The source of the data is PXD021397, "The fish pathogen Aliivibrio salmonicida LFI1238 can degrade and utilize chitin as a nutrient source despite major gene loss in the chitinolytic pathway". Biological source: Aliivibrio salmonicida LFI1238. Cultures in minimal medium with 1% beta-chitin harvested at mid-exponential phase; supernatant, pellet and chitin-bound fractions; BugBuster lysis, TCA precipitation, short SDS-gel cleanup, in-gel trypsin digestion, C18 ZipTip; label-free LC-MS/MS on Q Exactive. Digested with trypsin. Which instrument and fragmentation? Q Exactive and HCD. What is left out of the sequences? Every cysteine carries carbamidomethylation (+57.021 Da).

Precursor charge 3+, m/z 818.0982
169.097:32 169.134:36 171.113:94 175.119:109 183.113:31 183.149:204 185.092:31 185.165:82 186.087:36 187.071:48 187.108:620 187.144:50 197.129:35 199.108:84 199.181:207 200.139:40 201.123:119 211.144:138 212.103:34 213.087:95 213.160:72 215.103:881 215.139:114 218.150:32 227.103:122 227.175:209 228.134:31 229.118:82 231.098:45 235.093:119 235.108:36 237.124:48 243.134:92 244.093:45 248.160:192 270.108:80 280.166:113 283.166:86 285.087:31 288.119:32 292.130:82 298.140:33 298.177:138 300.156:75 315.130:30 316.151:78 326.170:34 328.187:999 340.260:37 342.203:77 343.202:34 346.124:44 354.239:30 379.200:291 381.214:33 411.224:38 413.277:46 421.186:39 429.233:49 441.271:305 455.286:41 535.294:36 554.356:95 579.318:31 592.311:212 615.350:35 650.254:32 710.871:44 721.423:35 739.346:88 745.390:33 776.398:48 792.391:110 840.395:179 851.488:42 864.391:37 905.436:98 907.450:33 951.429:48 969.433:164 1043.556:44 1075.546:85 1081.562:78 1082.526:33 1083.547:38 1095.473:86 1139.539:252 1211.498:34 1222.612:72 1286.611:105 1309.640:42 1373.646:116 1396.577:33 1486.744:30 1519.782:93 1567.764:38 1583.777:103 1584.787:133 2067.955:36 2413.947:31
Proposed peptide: DVLLLDVTPLSFGIETM(+15.99)GGVMTK 0.99
Elemental formula: C109H182N24O35S2
Monoisotopic mass: 2451.2641 Da
Mass error: +3.5 ppm
Intensity explained: 80%
Bonds covered: 17 of 22
Organism: Aliivibrio salmonicida
Order taken from the database: D1-V2, D6-T8, G19-V20, T22-K23
Fragment matches:
y2: 248.160
y3: 379.200
y5: 535.294
y6: 592.311
y7: 739.346
y8: 840.395
y9: 969.433
y10: 1082.526
y11: 1139.539
y12: 1286.611
y13: 1373.646
y14: 1486.744
y15: 1583.777
y15 2+: 792.391
b2: 215.103
b3: 328.187
b4: 441.271
b5: 554.356
y8-CH4SO: 776.398
y9-CH4SO: 905.436
y9-H2O: 951.429
y11-CH4SO: 1075.546
y12-CH4SO: 1222.612
y13-CH4SO: 1309.640
y15-CH4SO: 1519.782
b8-H2O: 851.488
a2: 187.108
a4: 413.277
internal-GI: 171.113
internal-VT-H2O: 183.113
internal-PL-CO: 183.149
internal-VL-CO: 185.165
internal-TP: 199.108
internal-LL-CO: 199.181
internal-VT: 201.123
internal-PL: 211.144
internal-ET-H2O: 213.087
internal-VL: 213.160
internal-IE-CO: 215.139
internal-LL: 227.175
internal-LD: 229.118
internal-ET: 231.098
internal-SF: 235.108
internal-IE: 243.134
internal-VTP-H2O: 280.166
internal-SFG: 292.130
internal-DVT-H2O: 298.140
internal-VTP: 298.177
internal-GIE: 300.156
internal-DVT: 316.151
internal-LLL: 340.260
internal-LLD: 342.203
internal-LDVT: 429.233
internal-LLLD: 455.286
internal-PLSFGI: 615.350
y15 iso1: 1584.787